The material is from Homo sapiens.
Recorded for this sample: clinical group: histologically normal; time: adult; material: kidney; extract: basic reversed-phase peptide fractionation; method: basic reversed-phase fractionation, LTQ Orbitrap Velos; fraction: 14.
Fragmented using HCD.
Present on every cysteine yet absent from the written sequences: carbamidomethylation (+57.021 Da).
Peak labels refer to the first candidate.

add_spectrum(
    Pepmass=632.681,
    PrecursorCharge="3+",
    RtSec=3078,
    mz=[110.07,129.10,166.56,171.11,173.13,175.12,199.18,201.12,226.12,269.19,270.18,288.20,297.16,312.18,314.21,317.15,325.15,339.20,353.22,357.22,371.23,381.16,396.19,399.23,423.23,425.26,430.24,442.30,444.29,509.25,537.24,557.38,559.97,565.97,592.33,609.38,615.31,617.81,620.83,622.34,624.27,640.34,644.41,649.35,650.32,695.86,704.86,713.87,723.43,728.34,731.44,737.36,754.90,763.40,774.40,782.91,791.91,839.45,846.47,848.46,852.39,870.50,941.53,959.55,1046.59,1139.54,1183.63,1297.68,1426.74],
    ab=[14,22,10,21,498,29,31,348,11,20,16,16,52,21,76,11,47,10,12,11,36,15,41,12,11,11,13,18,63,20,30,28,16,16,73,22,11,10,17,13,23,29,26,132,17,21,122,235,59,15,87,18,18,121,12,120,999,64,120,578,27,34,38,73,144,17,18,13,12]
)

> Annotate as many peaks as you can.
110.07 imm(H), 171.11 internal-IG, 173.13 a_2, 175.12 y_1, 201.12 b_2, 270.18 internal-IGV, 288.20 y_2, 314.21 b_3, 353.22 b_4-18, 357.22 y_7-18^2, 371.23 b_4, 381.16 internal-EGGH, 399.23 internal-IGVE, 444.29 y_4, 557.38 y_5, 565.97 y_17^3, 592.33 y_11^2, 617.81 b_13-18^2, 620.83 y_12^2, 640.34 y_13-18^2, 644.41 y_6, 649.35 y_13^2, 704.86 y_14-18^2, 713.87 y_14^2, 731.44 y_7, 763.40 y_15^2, 782.91 y_16-18^2, 791.91 y_16^2, 839.45 y_17-18^2, 846.47 y_8, 848.46 y_17^2, 959.55 y_9, 1046.59 y_10, 1297.68 y_13, 1426.74 y_14

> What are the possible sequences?
SLIGVEGGHSIDSSLGVLR 0.99